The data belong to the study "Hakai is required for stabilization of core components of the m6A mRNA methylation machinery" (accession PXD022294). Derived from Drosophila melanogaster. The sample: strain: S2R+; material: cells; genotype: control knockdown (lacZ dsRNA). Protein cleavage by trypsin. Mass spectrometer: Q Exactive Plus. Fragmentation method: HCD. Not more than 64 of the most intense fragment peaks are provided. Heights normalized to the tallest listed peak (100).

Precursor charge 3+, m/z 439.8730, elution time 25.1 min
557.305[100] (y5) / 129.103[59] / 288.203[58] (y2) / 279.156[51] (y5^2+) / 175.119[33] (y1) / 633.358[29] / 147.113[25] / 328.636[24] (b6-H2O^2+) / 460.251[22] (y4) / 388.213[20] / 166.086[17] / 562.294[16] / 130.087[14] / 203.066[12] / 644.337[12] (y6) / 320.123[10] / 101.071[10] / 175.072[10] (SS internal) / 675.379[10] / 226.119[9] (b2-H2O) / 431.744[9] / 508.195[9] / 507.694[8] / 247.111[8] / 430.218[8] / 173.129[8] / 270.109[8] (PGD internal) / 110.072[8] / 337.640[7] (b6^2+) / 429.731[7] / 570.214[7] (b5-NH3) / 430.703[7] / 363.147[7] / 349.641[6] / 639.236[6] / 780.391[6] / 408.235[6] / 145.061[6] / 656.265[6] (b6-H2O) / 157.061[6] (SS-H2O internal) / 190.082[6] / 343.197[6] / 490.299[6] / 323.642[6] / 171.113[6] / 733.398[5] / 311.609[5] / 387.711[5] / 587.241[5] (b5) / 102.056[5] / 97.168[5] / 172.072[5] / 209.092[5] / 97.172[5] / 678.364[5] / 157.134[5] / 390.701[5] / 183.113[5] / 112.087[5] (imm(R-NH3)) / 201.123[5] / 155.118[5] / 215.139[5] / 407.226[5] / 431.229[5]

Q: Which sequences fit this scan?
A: DKDNNSSPGDLR, probability 99%